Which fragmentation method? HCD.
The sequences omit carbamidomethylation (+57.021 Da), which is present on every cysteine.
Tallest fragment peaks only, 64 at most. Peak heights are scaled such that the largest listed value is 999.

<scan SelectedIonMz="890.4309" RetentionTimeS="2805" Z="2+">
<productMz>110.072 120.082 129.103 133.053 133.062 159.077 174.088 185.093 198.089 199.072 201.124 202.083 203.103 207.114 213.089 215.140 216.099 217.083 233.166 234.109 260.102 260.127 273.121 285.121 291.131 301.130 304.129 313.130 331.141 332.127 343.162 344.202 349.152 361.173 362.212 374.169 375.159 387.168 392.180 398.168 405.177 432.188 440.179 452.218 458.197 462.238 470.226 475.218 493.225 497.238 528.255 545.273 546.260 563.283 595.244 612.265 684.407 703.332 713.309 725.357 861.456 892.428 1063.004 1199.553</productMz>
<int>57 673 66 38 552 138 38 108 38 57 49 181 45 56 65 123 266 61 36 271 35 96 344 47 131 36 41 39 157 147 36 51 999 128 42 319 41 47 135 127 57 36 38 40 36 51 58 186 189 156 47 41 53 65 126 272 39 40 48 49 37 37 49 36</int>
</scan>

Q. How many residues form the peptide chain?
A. Its length is 17 residues.

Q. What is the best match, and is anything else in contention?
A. {"NSFLTPDNAVDITTGTN": "near certain, 99%"}

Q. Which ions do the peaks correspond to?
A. 120.08 = F immonium | 133.06 = y1 | 159.08 = int(TG) | 174.09 = a2 | 185.09 = int(PD-CO) | 202.08 = b2 | 203.10 = int(TT) | 213.09 = int(PD) | 215.14 = int(LT) | 216.10 = y2-H2O | 217.08 = y2-NH3 | 234.11 = y2 | 260.13 = int(TTG) | 273.12 = y3-H2O | 291.13 = y3 | 331.14 = b3-H2O | 332.13 = b3-NH3 | 349.15 = b3 | 361.17 = int(TTGT) | 362.21 = int(FLT) | 374.17 = y4-H2O | 392.18 = y4 | 398.17 = int(PDNA) | 462.24 = b4 | 475.22 = y5-H2O | 493.23 = y5 | 497.24 = int(PDNAV) | 545.27 = b5-H2O | 546.26 = b5-NH3 | 563.28 = b5 | 612.27 = int(PDNAVD) | 703.33 = y7-H2O | 1199.55 = y12-H2O

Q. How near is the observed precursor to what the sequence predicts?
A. The m/z calculates to 890.4234, so the error is +8.4 ppm.

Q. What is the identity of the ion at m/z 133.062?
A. The peak at m/z 133.062 is assigned to y1, which represents the last residue (N), charge 1+.

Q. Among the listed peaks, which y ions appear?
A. y1, y2, y3, y4 and y5.